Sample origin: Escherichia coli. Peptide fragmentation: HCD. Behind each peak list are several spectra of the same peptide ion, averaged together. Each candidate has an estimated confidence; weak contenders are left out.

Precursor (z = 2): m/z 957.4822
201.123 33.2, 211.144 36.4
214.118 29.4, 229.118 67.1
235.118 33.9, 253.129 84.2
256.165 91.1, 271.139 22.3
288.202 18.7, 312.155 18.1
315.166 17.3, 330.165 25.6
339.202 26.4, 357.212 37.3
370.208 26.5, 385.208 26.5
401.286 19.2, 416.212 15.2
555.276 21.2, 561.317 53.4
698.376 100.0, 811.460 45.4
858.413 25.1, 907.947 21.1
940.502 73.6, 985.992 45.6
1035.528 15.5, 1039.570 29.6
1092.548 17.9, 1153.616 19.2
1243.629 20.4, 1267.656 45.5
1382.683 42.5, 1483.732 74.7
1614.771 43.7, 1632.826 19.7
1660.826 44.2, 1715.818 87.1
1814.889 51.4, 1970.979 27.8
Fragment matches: y2 +IR at 288.202; y3 +L at 401.286; y4 +C[+57.0215] at 561.317; y5 +H at 698.376; y6 +I at 811.460; y7 +E at 940.502; y8 +V at 1039.570; y9 +N at 1153.616; y10 +N at 1267.656; y11 +D at 1382.683; y12 +T at 1483.732; y13 +M at 1614.771; y14 +T at 1715.818; y14^2 at 858.413; y15 +V at 1814.889; y15^2 at 907.947; int(VT) at 201.123; int(NV) at 214.118; int(VE) at 229.118
Candidates, best first:
1. VVTMTDNNVEIHC[+57.0215]LIR, 0.99
Elemental formula: C80H136N24O26S2
Calculated mass: 1912.9499 Da
Protein match: Cytosol non-specific dipeptidase (pepD, P15288)
Protein positions: 350-365
Protein's organism: Escherichia coli
Order taken from the database: I15-R16